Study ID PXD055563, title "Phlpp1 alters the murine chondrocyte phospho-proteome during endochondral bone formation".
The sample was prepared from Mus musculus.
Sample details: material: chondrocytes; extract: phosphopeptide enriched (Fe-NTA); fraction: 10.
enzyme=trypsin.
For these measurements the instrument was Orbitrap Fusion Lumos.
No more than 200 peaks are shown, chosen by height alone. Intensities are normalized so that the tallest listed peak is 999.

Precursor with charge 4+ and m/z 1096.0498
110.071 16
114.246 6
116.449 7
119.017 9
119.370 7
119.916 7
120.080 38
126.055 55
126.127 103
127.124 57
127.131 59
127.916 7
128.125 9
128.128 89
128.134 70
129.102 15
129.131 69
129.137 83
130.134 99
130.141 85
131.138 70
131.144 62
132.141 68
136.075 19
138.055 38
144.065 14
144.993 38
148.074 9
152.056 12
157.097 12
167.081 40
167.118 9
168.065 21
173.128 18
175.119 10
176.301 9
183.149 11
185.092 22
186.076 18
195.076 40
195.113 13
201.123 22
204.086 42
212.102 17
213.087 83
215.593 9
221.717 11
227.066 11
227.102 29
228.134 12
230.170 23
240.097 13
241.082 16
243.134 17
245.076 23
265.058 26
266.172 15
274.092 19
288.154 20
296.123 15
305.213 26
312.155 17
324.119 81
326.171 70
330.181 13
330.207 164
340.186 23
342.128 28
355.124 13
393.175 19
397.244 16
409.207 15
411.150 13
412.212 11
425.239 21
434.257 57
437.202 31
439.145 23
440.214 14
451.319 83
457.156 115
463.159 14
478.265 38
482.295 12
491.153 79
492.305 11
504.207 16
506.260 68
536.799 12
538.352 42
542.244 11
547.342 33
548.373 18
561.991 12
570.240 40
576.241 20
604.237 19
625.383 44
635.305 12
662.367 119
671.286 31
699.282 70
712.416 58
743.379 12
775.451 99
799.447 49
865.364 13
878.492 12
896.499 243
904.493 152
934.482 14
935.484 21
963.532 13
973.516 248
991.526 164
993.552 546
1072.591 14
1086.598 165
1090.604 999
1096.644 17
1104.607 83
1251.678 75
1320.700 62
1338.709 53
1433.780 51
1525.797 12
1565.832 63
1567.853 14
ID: [+304.2071]-EIDLESIFSLNPDLVPDEDIEPS[+79.9663]PELPPPSSSSK[+304.2071] 0.99
Modifications: a TMTpro tag on the N-terminus, phosphorylation on S23 and a TMTpro tag on K34
Mass error: +0.3 ppm
Bonds covered: 18 of 33
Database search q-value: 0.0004
Source protein: Kinesin-like protein KIF2A (Kif2a, P28740)
Taxon: Mus musculus
Observed mass: 4380.170 Da
Fragment matches: immonium F = 120.080 | reporter = 126.127 | reporter = 127.124 | reporter = 127.131 | reporter = 128.125 | reporter = 128.128 | reporter = 128.134 | reporter = 129.131 | reporter = 129.137 | reporter = 130.134 | reporter = 130.141 | reporter = 131.138 | reporter = 131.144 | reporter = 132.141 | internal PS-CO = 157.097 | internal PS-H2O = 167.081 | internal PP-CO = 167.118 | internal SI-CO = 173.128 | internal PS = 185.092 | internal PP = 195.113 | internal SI = 201.123 | internal NP = 212.102 | internal PD = 213.087 | internal DE-H2O = 227.066 | internal EP = 227.102 | internal LN = 228.134 | internal LE = 243.134 | internal DE = 245.076 | internal PS[+79.9663] = 265.058 | cleaved tag = 305.213 | internal VPD = 312.155 | internal PDE-H2O = 324.119 | internal PDL = 326.171 | internal IEP = 340.186 | internal PDE = 342.128 | internal PDLV = 425.239 | b1 = 434.257 | internal LNPD = 440.214 | y1 = 451.319 | internal PDED = 457.156 | internal EPS[+79.9663]P = 491.153 | y8-H2O++ = 536.799 | y2 = 538.352 | b2 = 547.342 | internal PDEDI = 570.240 | internal PS[+79.9663]PEL = 604.237 | y3 = 625.383 | b3 = 662.367 | internal PDEDIE = 699.282 | y4 = 712.416 | b4 = 775.451 | y5 = 799.447 | y6-H2O = 878.492 | y6 = 896.499 | b5 = 904.493 | a6 = 963.532 | b6-H2O = 973.516 | b6 = 991.526 | y7 = 993.552 | y8-H2O = 1072.591 | b7-H2O = 1086.598 | y8 = 1090.604 | b7 = 1104.607 | b8 = 1251.678 | b9-H2O = 1320.700 | b9 = 1338.709 | b10-H2O = 1433.780 | b11 = 1565.832